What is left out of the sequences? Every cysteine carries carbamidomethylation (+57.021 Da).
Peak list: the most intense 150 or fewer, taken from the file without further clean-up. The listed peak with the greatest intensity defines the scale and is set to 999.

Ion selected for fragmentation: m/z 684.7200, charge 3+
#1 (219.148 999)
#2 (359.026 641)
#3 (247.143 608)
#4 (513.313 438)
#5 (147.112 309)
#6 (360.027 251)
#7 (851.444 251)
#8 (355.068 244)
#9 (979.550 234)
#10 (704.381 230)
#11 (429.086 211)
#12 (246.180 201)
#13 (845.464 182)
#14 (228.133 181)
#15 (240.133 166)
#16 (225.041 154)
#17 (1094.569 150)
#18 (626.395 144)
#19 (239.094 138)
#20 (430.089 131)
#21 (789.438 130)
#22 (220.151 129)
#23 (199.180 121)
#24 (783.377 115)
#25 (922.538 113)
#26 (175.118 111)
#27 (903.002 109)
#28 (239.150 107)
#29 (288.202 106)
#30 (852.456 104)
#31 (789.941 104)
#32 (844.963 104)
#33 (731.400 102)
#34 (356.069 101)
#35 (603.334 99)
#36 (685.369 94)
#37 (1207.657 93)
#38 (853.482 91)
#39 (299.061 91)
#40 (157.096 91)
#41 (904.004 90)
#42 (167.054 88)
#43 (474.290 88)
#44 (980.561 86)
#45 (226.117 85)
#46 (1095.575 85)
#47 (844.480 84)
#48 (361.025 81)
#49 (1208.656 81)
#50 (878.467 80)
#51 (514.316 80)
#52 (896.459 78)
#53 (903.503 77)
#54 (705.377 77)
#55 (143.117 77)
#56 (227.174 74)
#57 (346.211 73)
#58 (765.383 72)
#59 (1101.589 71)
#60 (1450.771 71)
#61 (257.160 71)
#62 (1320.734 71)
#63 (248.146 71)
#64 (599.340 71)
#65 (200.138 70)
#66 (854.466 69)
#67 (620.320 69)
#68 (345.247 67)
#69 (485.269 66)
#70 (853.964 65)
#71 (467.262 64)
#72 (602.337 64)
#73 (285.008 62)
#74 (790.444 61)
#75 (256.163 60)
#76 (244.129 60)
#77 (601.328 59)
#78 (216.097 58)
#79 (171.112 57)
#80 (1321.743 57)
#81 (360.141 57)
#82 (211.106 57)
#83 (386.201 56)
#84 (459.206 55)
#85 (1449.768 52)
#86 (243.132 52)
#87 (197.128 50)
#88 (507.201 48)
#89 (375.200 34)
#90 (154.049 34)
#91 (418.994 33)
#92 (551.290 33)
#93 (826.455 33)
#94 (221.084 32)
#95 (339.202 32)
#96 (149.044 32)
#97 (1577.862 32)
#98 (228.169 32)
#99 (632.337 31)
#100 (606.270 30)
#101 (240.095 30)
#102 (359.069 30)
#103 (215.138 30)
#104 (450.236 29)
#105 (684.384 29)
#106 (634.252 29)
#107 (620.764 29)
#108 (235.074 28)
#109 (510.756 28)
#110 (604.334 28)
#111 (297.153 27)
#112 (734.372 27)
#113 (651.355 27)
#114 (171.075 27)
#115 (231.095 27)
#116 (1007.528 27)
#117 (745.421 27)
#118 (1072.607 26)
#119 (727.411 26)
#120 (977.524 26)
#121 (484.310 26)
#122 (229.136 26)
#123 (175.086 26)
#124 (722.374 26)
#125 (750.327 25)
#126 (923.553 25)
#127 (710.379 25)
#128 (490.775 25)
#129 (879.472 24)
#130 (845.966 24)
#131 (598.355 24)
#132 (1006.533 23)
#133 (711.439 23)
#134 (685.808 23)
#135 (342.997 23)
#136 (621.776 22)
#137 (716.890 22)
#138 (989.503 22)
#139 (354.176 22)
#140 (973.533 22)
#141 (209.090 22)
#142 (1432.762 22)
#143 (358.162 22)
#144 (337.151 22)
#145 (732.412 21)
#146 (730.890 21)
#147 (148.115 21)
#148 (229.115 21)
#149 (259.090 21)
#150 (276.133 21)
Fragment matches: 147.11 y1 +K; 246.18 y2 +V; 345.25 y3 +V; 474.29 y4 +E; 603.33 y5 +E; 704.38 y6 +T; 851.44 y7 +F; 979.55 y8 +K; 1094.57 y9 +D; 1207.66 y10 +L; 1320.73 y11 +I; 1449.77 y12 +E; 853.48 y14^2 +QK; 903.00 y15^2 +V; 602.34 y15^3; 247.14 b2 +VF; 346.21 b3 +V; 731.40 b6 +QKE; 844.48 b7 +I; 1072.61 b9 +LD; 1577.86 b13; 789.44 b13^2; 853.96 b14^2 +E; 228.17 y2-H2O; 1432.76 y12-NH3; 716.89 y12-NH3^2; 844.96 b14-H2O^2; 219.15 a2; 684.38 p^3; 199.18 internal IL-CO; 200.14 internal VQ-CO; 215.14 internal EI-CO; 227.17 internal IL; 228.13 internal VQ; 229.12 internal LD; 231.10 internal TE; 243.13 internal EI; 244.13 internal DK; 257.16 internal QK; 259.09 internal EE; 358.16 internal EEV; 360.14 internal TEE; 375.20 internal FVQ; 386.20 internal QKE; 459.21 internal TEEV; 484.31 internal KEIL; 485.27 internal VQKE; 148.12 y1 13C; 220.15 a2 13C; 229.14 internal VQ 13C; 248.15 b2 13C; 604.33 y5 13C; 789.94 b13^2 13C; 790.44 b13^2 13C2; 845.46 b14-H2O^2 13C; 845.97 b14-H2O^2 13C2; 854.47 b14^2 13C; 903.50 y15^2 13C; 904.00 y15^2 13C2; 980.56 y8 13C; 1095.58 y9 13C; 1208.66 y10 13C; 1321.74 y11 13C; 1450.77 y12 13C
Call: VFVQKEILDKFTEEVVK with an M+1 precursor
Estimated probability: 90%
Monoisotopic mass: 2050.1350 Da; Explained intensity: 52%; Cleavages seen: 14 of 16; Species: Homo sapiens; Neutral mass: 2051.138 Da (M+1 peak); Order not shown by the fragments: V1-F2, Q4-K5

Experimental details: Taxonomy: Homo sapiens. Recorded for this sample: material: lung tissue; clinical group: lung squamous cell carcinoma tumor; method: label-free LC-MS/MS, Q Exactive, basic reversed-phase fractionation; fraction: bRPLC fraction 01. Enzyme used for proteolysis: trypsin. How were the ions fragmented? By HCD.